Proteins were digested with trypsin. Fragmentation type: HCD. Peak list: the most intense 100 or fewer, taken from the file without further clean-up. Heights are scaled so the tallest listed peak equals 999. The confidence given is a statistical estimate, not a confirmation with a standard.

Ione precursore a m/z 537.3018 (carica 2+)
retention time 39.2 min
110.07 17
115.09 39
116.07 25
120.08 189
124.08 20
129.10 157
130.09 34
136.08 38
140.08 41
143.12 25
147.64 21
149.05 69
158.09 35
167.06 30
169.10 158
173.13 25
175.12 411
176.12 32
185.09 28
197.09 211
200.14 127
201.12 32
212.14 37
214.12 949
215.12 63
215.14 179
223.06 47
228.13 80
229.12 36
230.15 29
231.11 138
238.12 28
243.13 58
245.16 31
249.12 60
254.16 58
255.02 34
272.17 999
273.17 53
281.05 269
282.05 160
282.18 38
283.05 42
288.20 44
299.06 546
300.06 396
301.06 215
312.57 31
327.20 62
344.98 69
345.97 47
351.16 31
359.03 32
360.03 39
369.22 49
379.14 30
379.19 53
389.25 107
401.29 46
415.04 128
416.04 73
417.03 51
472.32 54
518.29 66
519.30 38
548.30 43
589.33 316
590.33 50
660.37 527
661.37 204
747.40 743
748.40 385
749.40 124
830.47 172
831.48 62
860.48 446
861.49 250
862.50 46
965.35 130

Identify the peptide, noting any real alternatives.
VNLSAAQ[Deamidated]TLR
Probability correct: 99%
Alternatives: none found

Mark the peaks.
214.12: b2, 747.40: y7, 660.37: y6, 860.48: y8, 175.12: y1, 748.40: y7 M+1, 589.33: y5, 861.49: y8 M+1, 197.09: b2-NH3, 661.37: y6 M+1, 215.14: TL internal, 200.14: NL-CO internal, 749.40: y7 M+2, 389.25: y3, 228.13: NL internal, 518.29: y4, 215.12: b2 M+1, 327.20: b3, 590.33: y5 M+1, 862.50: y8 M+2, 288.20: y2, 519.30: y4 M+1, 158.09: y1-NH3, 201.12: LS internal, 176.12: y1 M+1, 173.13: LS-CO internal

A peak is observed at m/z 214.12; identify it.
m/z 214.12: b2, the first 2 residues (VN), charge 1+.

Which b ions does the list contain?
b2 and b3.

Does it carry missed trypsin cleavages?
Missed sites: 0.

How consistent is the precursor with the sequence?
Theory gives m/z 537.3011; the error is then +1.3 ppm.